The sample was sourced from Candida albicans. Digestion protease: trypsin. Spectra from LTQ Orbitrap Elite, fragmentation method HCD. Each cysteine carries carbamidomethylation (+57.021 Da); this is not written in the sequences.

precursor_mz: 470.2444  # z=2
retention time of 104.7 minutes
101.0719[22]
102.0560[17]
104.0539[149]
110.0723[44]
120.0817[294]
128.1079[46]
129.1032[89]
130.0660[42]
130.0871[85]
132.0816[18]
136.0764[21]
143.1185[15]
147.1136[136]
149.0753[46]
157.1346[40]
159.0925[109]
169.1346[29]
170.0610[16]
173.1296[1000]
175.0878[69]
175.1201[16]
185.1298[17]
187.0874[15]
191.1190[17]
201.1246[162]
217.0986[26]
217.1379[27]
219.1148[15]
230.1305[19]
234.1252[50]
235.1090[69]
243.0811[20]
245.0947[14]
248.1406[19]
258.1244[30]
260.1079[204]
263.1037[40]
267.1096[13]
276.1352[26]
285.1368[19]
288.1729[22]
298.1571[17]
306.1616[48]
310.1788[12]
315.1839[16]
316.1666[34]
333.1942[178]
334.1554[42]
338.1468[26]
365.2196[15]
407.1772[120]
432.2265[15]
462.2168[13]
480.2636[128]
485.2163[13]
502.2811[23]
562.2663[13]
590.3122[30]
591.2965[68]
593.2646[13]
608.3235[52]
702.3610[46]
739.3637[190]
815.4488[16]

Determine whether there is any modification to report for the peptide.
Nope.

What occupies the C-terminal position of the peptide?
The residue is lysine (K).

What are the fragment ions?
101.0719: Q immonium
104.0539: M immonium
120.0817: F immonium
129.1032: y1-H2O
130.0871: y1-NH3
147.1136: y1
159.0925: W immonium
173.1296: a2
201.1246: b2
248.1406: int. QF-CO
260.1079: int. MQ
276.1352: int. QF
306.1616: int. FW-CO
315.1839: y2-H2O
316.1666: y2-NH3
333.1942: y2
334.1554: int. FW
407.1772: int. MQF
462.2168: int. QFW
480.2636: y3
590.3122: y4-H2O
591.2965: y4-NH3
608.3235: y4
739.3637: y5

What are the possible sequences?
{"SLMQFWK": "secure, 99%"}
Likely also present: NFDFAIAEHFAK, charge 3, m/z 470.57; its peaks: y3 365.2196, y4 502.2811, y6 702.3610, y7 815.4488